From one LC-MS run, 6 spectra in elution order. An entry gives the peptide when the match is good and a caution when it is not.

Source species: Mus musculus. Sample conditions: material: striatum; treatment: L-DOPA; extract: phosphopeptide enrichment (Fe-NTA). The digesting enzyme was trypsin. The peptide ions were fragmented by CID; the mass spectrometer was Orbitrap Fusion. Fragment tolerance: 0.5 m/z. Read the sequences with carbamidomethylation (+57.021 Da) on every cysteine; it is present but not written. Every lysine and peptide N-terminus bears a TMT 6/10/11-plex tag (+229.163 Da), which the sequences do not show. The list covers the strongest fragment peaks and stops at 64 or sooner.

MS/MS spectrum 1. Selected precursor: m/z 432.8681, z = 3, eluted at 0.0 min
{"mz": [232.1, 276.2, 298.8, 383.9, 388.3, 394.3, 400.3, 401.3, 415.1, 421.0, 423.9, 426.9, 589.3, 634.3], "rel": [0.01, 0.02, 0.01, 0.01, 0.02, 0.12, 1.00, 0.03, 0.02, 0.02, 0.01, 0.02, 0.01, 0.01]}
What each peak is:
ion	m/z
precursor-H3PO4+++	400.3
precursor-H2O+++	426.9
Matches:
1. AASGSGS[+79.9663]THGR (25%)
2. AASGSGST[+79.9663]HGR (15%)
3. AAS[+79.9663]GSGSTHGR (10%)
4. AASGS[+79.9663]GSTHGR (10%)
Measured neutral mass: 1295.582 Da

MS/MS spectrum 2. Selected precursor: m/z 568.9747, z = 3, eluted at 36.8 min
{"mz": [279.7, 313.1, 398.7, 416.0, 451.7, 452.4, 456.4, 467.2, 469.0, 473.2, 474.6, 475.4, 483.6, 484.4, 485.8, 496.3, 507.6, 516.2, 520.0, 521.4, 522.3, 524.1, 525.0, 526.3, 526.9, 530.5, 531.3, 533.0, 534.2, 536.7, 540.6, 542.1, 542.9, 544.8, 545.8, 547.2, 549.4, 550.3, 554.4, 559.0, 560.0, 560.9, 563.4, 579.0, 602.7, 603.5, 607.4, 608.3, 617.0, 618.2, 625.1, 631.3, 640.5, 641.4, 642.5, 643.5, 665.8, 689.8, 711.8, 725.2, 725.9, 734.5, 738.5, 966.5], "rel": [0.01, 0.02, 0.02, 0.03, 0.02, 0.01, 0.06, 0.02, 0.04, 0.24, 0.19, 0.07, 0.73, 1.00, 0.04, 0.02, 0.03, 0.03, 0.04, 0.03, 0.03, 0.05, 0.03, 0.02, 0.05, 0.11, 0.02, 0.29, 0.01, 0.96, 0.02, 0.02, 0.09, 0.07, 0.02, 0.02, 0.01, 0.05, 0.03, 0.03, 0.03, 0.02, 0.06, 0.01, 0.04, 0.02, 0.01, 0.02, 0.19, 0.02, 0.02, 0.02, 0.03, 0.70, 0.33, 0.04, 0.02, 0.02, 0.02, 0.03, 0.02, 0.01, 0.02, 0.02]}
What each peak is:
ion	m/z
y2	473.2
b7-H3PO4++	483.6
b7++	533.0
precursor-H3PO4+++	536.7
b4	640.5
y4	641.4
y4 M+1	642.5
Matches:
1. PEPSRST[+79.9663]PAPK (75%)
2. PEPSRS[+79.9663]TPAPK (15%)
3. PEPS[+79.9663]RSTPAPK (5%)
Protein: H2B.U histone 2 (H2bu2, Q9D2U9)
Position in protein: 2-12
Measured neutral mass: 1703.902 Da

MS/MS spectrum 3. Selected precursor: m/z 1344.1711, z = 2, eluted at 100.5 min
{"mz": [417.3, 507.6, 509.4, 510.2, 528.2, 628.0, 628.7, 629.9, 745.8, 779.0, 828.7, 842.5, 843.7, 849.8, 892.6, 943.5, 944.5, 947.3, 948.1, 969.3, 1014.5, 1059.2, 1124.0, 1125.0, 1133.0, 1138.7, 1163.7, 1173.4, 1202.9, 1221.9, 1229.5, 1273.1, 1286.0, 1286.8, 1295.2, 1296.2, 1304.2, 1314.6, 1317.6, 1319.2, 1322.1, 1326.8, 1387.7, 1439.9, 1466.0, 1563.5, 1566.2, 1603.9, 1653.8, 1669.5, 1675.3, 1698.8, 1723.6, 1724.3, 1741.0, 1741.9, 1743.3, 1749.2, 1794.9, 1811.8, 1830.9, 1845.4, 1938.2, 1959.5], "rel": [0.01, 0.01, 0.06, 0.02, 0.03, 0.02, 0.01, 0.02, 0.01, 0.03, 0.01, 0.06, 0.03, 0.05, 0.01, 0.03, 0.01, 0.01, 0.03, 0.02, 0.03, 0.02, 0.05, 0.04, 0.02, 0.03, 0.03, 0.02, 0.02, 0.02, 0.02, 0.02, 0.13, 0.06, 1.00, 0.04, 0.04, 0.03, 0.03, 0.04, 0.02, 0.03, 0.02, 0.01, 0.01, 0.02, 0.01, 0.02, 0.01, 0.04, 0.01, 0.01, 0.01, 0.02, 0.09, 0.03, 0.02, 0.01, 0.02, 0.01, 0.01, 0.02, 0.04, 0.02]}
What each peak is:
ion	m/z
y4	417.3
b3-H3PO4	509.4
y5-NH3	528.2
y8	842.5
b7-H3PO4	849.8
y9	943.5
y9 M+1	944.5
y10	1014.5
y23-H3PO4++	1124.0
y23++	1173.4
b10-H3PO4	1202.9
y12	1229.5
precursor-H3PO4++	1295.2
y17	1741.0
y17 M+1	1741.9
Matches:
1. LPS[+79.9663]PTAAPQQSASQATPVTQGQGR (95%)
Precursor error: -0.1 ppm
Cleavages seen: 7 of 23
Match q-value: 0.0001
Protein: Synapsin-1 (Syn1, O88935)
Position in protein: 508-531
Measured neutral mass: 2686.328 Da

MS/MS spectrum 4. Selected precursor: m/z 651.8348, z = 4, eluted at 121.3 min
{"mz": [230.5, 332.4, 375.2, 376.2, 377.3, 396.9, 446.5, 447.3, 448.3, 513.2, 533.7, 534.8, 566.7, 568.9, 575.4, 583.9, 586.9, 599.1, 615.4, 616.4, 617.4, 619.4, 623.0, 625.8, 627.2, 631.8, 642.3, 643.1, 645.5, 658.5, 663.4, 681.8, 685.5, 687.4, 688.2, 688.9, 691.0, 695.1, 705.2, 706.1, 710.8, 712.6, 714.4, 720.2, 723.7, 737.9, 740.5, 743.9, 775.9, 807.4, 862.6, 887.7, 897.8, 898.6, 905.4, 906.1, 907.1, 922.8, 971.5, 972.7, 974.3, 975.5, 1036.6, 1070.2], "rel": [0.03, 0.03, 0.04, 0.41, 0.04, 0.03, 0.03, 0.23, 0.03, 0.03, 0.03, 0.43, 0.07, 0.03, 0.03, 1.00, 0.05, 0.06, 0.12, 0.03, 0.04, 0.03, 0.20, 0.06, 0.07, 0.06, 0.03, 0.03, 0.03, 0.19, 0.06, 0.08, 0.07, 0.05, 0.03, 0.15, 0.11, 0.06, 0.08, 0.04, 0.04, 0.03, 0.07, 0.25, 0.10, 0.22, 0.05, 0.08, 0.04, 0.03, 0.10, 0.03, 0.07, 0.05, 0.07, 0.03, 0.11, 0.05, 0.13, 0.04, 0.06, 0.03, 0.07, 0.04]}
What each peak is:
ion	m/z
y1	376.2
y1 M+1	377.3
y2	447.3
y2 M+1	448.3
b6-H3PO4++	534.8
b6++	583.9
y4	663.4
b8++	688.9
b9-H3PO4++	723.7
b11-H2O++	862.6
b12++	907.1
b13-H3PO4++	922.8
b13++	971.5
Matches:
1. SLS[+79.9663]DPKPLS[+79.9663]PTAEESAK (60%)
2. S[+79.9663]LSDPKPLS[+79.9663]PTAEESAK (30%)
Protein: Protein bassoon (Bsn, O88737)
Position in protein: 2858-2874
Measured neutral mass: 2603.310 Da

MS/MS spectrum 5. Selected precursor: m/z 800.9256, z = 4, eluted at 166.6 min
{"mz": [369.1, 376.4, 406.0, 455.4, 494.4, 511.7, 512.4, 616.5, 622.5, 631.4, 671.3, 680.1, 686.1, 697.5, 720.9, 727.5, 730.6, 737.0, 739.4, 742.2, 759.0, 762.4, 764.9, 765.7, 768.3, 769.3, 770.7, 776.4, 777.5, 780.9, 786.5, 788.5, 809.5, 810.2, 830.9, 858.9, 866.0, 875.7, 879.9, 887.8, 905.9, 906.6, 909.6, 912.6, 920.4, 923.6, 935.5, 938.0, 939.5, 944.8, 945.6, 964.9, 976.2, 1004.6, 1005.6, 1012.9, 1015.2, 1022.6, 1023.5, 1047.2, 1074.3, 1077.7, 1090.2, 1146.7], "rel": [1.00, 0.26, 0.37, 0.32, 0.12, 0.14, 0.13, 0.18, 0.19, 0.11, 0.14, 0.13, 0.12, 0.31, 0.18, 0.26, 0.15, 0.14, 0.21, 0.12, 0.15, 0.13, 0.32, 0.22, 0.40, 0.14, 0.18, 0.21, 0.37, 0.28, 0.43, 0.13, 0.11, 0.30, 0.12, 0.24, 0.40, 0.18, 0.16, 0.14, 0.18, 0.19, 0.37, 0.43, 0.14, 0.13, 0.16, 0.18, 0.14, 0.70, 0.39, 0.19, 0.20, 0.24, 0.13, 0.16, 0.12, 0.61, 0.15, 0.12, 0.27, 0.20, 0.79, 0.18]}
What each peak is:
ion	m/z
y3	369.1
y8++	622.5
b6	697.5
b14++	739.4
y18+++	764.9
precursor-H3PO4++++	776.4
b16-H3PO4++	809.5
b7	810.2
b17-H3PO4++	866.0
b8	909.6
y15++	1012.9
b9	1022.6
b9 M+1	1023.5
y17++	1090.2
y18++	1146.7
Matches:
1. AAGPGNLVLPGSLTAS[+79.9663]LECVKEEPPR (45%)
2. AAGPGNLVLPGS[+79.9663]LTASLECVKEEPPR (20%)
3. AAGPGNLVLPGSLT[+79.9663]ASLECVKEEPPR (20%)
Protein: APC membrane recruitment protein 2 (Amer2, Q8CCJ4)
Position in protein: 212-237
Measured neutral mass: 3199.673 Da

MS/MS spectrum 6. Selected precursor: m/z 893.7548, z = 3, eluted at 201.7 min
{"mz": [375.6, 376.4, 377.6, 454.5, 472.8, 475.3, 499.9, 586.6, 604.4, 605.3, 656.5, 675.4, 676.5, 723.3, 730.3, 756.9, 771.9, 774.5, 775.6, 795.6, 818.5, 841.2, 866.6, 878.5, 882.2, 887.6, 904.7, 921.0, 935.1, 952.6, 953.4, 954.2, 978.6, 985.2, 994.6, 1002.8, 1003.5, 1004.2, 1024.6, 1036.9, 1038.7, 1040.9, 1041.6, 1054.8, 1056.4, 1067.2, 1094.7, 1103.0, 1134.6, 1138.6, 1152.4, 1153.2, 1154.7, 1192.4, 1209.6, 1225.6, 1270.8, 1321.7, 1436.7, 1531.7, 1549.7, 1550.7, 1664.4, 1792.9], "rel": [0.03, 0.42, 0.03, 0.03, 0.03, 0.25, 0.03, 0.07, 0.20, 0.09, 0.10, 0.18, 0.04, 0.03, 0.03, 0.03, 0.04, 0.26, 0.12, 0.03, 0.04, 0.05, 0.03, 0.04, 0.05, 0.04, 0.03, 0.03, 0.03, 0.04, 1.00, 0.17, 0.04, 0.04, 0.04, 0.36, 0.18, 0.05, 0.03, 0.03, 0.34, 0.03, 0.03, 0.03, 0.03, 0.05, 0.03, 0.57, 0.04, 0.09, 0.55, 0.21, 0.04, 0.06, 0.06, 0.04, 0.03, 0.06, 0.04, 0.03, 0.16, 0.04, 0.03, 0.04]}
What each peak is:
ion	m/z
y1	376.4
y1 M+1	377.6
y2	475.3
y3	604.4
y3 M+1	605.3
y4	675.4
y4 M+1	676.5
y5	774.5
y6	887.6
b13++	953.4
b14++	1002.8
b15++	1038.7
b16++ or y16++	1103.0
b17++	1152.4
b7	1192.4
b10-H2O	1531.7
b10	1549.7
b10 M+1	1550.7
Matches:
1. MDSY[+79.9663]EQEEDIDQIVAEVK (60%)
2. MDS[+79.9663]YEQEEDIDQIVAEVK (35%)
Protein: Amyloid-beta A4 precursor protein-binding family A member 1 (Apba1, B2RUJ5)
Position in protein: 265-282
Measured neutral mass: 2678.243 Da